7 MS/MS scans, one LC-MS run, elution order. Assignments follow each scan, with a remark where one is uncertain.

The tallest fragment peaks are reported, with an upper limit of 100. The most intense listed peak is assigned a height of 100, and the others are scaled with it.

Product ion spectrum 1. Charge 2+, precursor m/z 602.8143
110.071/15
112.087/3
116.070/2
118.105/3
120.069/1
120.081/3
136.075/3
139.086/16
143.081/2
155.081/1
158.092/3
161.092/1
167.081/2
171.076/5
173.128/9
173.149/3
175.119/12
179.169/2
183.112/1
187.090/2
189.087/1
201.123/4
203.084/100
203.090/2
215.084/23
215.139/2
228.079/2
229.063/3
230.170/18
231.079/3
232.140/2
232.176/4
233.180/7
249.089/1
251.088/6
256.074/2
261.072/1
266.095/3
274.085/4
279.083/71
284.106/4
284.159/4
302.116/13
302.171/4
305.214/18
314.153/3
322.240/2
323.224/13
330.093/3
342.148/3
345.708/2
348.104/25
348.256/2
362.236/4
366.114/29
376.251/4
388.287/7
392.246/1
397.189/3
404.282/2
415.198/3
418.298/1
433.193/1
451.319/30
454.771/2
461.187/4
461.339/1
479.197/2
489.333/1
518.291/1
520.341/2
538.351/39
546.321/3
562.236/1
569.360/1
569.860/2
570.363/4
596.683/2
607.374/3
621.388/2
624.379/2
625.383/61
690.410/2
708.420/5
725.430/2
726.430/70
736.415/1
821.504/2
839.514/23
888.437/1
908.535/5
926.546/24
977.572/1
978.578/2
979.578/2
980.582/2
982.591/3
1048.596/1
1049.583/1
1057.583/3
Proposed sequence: M[+15.9949]MSLTSSK[+304.2071] [90%]; or MM[+15.9949]SLTSSK[+304.2071] [5%]
Interpreted peaks (best match): [(161.092, "internal TS-CO"), (171.076, "internal TS-H2O"), (173.128, "internal SL-CO"), (183.112, "internal SL-H2O"), (189.087, "internal TS"), (201.123, "internal SL"), (215.084, "b2-CH4SO+"), (215.139, "internal LT"), (251.088, "a2+"), (261.072, "b2-H2O+"), (279.083, "b2+"), (284.159, "internal SLT-H2O"), (302.116, "b3-CH4SO+"), (302.171, "internal SLT"), (305.214, "cleaved tag"), (348.104, "b3-H2O+"), (366.114, "b3+"), (415.198, "b4-CH4SO+"), (451.319, "y1+"), (454.771, "y6-H2O++"), (461.187, "b4-H2O+"), (479.197, "b4+"), (520.341, "y2-H2O+"), (538.351, "y2+"), (562.236, "b5-H2O+"), (607.374, "y3-H2O+"), (625.383, "y3+"), (708.420, "y4-H2O+"), (726.430, "y4+"), (821.504, "y5-H2O+"), (839.514, "y5+"), (908.535, "y6-H2O+"), (926.546, "y6+"), (1057.583, "y7+")]

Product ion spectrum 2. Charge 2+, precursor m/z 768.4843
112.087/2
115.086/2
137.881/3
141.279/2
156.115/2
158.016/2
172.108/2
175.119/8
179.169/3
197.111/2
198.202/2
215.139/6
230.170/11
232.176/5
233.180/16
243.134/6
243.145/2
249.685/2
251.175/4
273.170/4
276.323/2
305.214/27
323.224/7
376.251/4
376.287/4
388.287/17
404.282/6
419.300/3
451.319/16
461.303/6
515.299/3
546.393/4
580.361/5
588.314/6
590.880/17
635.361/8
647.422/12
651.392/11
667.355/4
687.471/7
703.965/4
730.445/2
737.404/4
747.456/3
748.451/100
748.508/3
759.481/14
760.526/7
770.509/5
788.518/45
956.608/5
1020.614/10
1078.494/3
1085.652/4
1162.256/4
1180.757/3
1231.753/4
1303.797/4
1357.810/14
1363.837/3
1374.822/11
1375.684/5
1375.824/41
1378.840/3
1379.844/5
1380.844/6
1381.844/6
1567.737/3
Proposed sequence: EIIK[+304.2071]PAEK[+304.2071] [99%]
Interpreted peaks: [(215.139, "a2+"), (243.134, "b2+"), (305.214, "cleaved tag"), (451.319, "y1+"), (546.393, "internal IK[+304.2071]"), (580.361, "y2+"), (590.880, "y5++"), (647.422, "y6++"), (651.392, "y3+"), (703.965, "y7++"), (730.445, "y4-H2O+"), (748.451, "y4+"), (759.481, "prec-H2O++"), (760.526, "a4+"), (770.509, "b4-H2O+"), (788.518, "b4+"), (956.608, "b6+"), (1085.652, "b7+"), (1180.757, "y5+")]

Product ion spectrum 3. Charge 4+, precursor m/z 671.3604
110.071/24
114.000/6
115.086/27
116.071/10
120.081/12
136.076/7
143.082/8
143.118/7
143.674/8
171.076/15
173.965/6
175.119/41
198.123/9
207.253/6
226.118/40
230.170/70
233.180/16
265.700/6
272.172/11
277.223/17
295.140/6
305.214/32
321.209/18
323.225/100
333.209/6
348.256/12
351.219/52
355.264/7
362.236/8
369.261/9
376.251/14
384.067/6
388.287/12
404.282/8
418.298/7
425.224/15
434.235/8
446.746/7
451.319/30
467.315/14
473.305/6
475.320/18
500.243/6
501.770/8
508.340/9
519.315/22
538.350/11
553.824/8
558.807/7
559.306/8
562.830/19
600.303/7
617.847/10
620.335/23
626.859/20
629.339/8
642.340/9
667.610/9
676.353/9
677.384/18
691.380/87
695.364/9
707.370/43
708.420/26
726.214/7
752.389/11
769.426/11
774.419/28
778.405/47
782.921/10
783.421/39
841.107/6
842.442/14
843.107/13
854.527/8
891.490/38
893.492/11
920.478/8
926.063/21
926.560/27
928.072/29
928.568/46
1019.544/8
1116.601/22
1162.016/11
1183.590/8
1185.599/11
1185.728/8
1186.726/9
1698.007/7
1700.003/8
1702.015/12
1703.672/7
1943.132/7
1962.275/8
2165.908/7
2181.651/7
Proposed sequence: [+304.2071]-K[+304.2071]AN[+0.9840]NSQEPSPQLASSVASTR isolated at M+1 [90%]
Interpreted peaks: [(175.119, "y1+"), (305.214, "cleaved tag"), (369.261, "b1++"), (434.235, "y4+"), (519.315, "b4++"), (553.824, "b5-H2O++"), (558.807, "y11++"), (559.306, "y11++ M+1"), (562.830, "b5++"), (620.335, "y6+"), (626.859, "b6++"), (691.380, "b7++"), (707.370, "y7+"), (774.419, "b9-H2O++"), (778.405, "y8+"), (783.421, "b9++"), (891.490, "y9+"), (1019.544, "y10+"), (1116.601, "y11+")]

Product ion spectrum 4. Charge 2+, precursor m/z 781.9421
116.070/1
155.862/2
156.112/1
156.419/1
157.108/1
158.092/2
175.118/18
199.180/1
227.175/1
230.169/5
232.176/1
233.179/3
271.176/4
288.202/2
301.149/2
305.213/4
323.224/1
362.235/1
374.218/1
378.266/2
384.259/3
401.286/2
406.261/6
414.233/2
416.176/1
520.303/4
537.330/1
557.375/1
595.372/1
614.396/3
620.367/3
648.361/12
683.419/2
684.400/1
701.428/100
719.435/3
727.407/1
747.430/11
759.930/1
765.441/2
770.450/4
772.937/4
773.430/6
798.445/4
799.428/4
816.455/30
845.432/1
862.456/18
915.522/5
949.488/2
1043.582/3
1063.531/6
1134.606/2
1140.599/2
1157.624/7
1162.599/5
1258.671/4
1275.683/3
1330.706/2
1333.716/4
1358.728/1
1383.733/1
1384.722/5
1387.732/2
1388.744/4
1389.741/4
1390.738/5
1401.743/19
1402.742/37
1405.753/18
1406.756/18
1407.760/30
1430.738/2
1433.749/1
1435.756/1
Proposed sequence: [+304.2071]-TNQVN[+0.9840]SGGVLLR [99%]
Interpreted peaks: [(157.108, "y1-H2O+"), (158.092, "y1-NH3+"), (175.118, "y1+"), (199.180, "internal LL-CO"), (227.175, "internal LL"), (271.176, "y2-NH3+"), (288.202, "y2+"), (301.149, "internal SGGV"), (305.213, "cleaved tag"), (378.266, "a1+"), (384.259, "y3-NH3+"), (401.286, "y3+"), (406.261, "b1+"), (520.303, "b2+"), (557.375, "y5+"), (614.396, "y6+"), (620.367, "a3+"), (648.361, "b3+"), (683.419, "y7-H2O+"), (684.400, "y7-NH3+"), (701.428, "y7+"), (719.435, "a4+"), (747.430, "b4+"), (772.937, "prec-H2O++"), (773.430, "prec-NH3++"), (798.445, "y8-H2O+"), (799.428, "y8-NH3+"), (816.455, "y8+"), (845.432, "b5-NH3+"), (862.456, "b5+"), (915.522, "y9+"), (949.488, "b6+"), (1043.582, "y10+"), (1063.531, "b8+"), (1134.606, "a9+"), (1140.599, "y11-NH3+"), (1157.624, "y11+"), (1162.599, "b9+"), (1275.683, "b10+")]

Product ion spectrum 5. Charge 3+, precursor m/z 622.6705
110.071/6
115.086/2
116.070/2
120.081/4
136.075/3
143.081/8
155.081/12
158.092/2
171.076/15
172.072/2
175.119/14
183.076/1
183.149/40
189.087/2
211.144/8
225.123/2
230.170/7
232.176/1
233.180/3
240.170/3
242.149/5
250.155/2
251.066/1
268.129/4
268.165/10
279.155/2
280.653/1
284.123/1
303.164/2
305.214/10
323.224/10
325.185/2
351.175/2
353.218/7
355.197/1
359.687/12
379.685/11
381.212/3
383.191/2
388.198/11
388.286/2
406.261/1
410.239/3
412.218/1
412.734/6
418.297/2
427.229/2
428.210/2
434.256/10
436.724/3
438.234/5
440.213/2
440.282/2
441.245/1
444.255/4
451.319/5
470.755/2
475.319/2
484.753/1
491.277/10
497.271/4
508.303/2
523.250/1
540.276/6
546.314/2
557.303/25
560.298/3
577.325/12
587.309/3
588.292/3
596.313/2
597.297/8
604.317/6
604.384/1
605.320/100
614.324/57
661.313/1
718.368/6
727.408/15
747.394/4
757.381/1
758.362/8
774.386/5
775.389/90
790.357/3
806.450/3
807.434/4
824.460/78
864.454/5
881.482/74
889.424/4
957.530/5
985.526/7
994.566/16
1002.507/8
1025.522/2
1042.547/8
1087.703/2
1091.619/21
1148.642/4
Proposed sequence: [+304.2071]-EGNP[+15.9949]GPLGPIGP[+15.9949]P[+15.9949]GVR [75%]
Interpreted peaks: [(143.081, "internal P[+15.9949]G-CO"), (155.081, "internal GP"), (158.092, "y1-NH3+"), (171.076, "internal P[+15.9949]G"), (172.072, "internal GN"), (175.119, "y1+"), (183.149, "internal PL-CO"), (211.144, "internal PL"), (268.129, "internal P[+15.9949]GP"), (268.165, "internal GPL"), (279.155, "y5++"), (284.123, "internal GP[+15.9949]P[+15.9949]"), (305.214, "cleaved tag"), (325.185, "internal GPLG"), (381.212, "internal P[+15.9949]GPL"), (383.191, "internal P[+15.9949]P[+15.9949]GV"), (406.261, "a1+"), (412.734, "y8++"), (427.229, "y4-NH3+"), (434.256, "b1+"), (438.234, "internal P[+15.9949]GPLG"), (441.245, "y9++"), (444.255, "y4+"), (491.277, "b2+"), (540.276, "y5-NH3+"), (546.314, "y11++"), (557.303, "y5+"), (577.325, "a3+"), (587.309, "b3-H2O+"), (588.292, "b3-NH3+"), (597.297, "y6-NH3+"), (605.320, "b3+"), (614.324, "y6+"), (718.368, "b4+"), (727.408, "y7+"), (747.394, "a5+"), (757.381, "b5-H2O+"), (758.362, "b5-NH3+"), (775.389, "b5+"), (807.434, "y8-NH3+"), (824.460, "y8+"), (864.454, "y9-NH3+"), (881.482, "y9+"), (957.530, "a7+"), (985.526, "b7+"), (994.566, "y10+"), (1025.522, "b8-NH3+"), (1042.547, "b8+"), (1091.619, "y11+"), (1148.642, "y12+")]

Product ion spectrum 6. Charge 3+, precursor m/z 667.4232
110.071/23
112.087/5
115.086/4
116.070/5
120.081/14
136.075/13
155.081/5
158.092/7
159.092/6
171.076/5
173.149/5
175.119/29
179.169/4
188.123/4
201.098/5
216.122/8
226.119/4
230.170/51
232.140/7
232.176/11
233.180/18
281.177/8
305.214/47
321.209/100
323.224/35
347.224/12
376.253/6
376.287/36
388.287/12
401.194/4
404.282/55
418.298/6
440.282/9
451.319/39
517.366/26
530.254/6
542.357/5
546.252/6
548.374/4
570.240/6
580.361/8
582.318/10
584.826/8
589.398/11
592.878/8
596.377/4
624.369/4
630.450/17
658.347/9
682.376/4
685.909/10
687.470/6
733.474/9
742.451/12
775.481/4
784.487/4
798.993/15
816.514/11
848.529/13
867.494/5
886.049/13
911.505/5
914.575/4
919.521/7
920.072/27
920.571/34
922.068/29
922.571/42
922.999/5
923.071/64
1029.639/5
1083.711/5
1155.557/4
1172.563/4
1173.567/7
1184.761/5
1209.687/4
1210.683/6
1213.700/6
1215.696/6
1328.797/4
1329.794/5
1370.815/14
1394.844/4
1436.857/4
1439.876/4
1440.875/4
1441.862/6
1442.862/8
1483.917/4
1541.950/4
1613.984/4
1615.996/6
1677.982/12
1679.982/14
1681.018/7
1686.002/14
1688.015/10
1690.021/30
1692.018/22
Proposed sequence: [+304.2071]-VLLGETGK[+304.2071]E[+14.0157]K[+304.2071] [55%]
Interpreted peaks: [(305.214, "cleaved tag"), (376.287, "a1+"), (404.282, "b1+"), (451.319, "y1+"), (517.366, "b2+"), (542.357, "y4++"), (592.878, "y5++"), (630.450, "b3+"), (685.909, "y7++"), (687.470, "b4+"), (742.451, "y8++"), (775.481, "b9++"), (798.993, "y9++"), (816.514, "b5+"), (1370.815, "y7+")]

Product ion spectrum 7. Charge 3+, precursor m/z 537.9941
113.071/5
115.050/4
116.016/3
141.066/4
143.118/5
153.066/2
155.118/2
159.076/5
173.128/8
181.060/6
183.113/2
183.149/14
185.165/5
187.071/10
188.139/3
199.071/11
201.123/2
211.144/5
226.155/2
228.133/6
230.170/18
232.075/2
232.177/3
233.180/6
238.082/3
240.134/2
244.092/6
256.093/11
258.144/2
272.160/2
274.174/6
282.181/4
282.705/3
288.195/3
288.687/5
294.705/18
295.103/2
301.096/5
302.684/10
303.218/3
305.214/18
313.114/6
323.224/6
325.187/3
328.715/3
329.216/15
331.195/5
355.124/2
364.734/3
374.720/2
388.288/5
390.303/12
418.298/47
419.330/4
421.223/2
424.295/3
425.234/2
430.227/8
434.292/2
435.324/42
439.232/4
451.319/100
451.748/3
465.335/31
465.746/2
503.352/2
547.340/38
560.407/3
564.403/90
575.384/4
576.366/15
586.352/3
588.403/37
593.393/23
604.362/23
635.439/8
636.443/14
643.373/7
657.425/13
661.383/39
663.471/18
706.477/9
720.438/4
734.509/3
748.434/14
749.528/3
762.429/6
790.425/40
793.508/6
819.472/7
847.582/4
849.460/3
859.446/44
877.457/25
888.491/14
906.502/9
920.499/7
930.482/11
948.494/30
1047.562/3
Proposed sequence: [+304.2071]-LEGGESAVLK[+304.2071] isolated at M+1 [99%]
Interpreted peaks: [(115.050, "internal GG"), (141.066, "internal SA-H2O"), (159.076, "internal SA"), (187.071, "internal EG"), (240.134, "internal SAV-H2O"), (244.092, "internal EGG"), (258.144, "internal SAV"), (282.705, "y2++"), (305.214, "cleaved tag"), (390.303, "a1+"), (418.298, "b1+"), (434.292, "y1-NH3+"), (451.319, "y1+"), (547.340, "b2+"), (564.403, "y2+"), (576.366, "a3+"), (586.352, "b3-H2O+"), (604.362, "b3+"), (643.373, "b4-H2O+"), (661.383, "b4+"), (663.471, "y3+"), (734.509, "y4+"), (762.429, "a5+"), (790.425, "b5+"), (849.460, "a6+"), (859.446, "b6-H2O+"), (877.457, "b6+"), (920.499, "a7+"), (930.482, "b7-H2O+"), (948.494, "b7+"), (1047.562, "b8+")]

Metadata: The material is from Homo sapiens. Digestion protease: trypsin. Note that the data were acquired on Orbitrap Exploris 480 with HCD fragmentation.